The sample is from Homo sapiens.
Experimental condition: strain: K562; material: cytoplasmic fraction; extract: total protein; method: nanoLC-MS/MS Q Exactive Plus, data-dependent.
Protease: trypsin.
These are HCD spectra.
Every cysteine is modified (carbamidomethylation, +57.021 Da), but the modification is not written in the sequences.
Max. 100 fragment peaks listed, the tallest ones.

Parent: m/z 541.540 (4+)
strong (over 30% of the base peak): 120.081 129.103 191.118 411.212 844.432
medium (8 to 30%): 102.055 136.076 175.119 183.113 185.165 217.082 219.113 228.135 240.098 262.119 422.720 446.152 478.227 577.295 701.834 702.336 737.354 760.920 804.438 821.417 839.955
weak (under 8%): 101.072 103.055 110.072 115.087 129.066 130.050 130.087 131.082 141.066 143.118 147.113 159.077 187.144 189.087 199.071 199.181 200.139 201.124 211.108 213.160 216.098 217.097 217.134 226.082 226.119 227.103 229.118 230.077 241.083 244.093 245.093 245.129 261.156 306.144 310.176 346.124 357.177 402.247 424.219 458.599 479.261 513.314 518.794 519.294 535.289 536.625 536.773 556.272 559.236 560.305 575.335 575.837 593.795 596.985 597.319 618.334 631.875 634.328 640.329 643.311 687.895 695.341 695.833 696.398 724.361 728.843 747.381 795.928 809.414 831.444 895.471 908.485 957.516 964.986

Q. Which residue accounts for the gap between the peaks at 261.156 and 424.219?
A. The separation is 163.063, consistent with tyrosine (Y) at residue mass 163.063.

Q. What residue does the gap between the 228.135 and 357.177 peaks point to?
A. The gap comes to 129.042. The residue that fits is glutamate (E), residue mass 129.043.

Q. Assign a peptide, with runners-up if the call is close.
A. {"LNEQASEEILKVEQKYNK": "99%"}

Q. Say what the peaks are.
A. 101.07 = imm Q | 102.06 = imm E | 129.10 = y1-H2O | 130.09 = y1-NH3 | 131.08 = y2 2+ | 136.08 = imm Y | 147.11 = y1 | 200.14 = a2 | 211.11 = b2-NH3 | 228.14 = b2 | 261.16 = y2 | 346.12 = int SEE | 357.18 = b3 | 424.22 = y3 | 518.79 = y8 2+ | 519.29 = y8 2+ isotope | 535.29 = y4-NH3 | 536.63 = y13 3+ | 556.27 = b5 | 560.31 = y14 3+ | 575.34 = y9 2+ | 575.84 = y9 2+ isotope | 631.88 = y10 2+ | 643.31 = b6 | 696.40 = y11 2+ | 760.92 = y12 2+ | 795.93 = y13-NH3 2+ | 804.44 = y13 2+ | 809.41 = y6 | 831.44 = y14-NH3 2+ | 839.96 = y14 2+ | 895.47 = y15-NH3 2+ | 908.49 = y7

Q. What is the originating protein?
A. Protein SET (SET, Q01105), residues 58 to 75.

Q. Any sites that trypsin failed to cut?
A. 2 in total, after K11 and K15.

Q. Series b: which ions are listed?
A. b2, b3, b5 and b6.

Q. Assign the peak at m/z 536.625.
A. Ion y13 3+ is the peak at m/z 536.625: the last 13 residues (SEEILKVEQKYNK), charge 3+.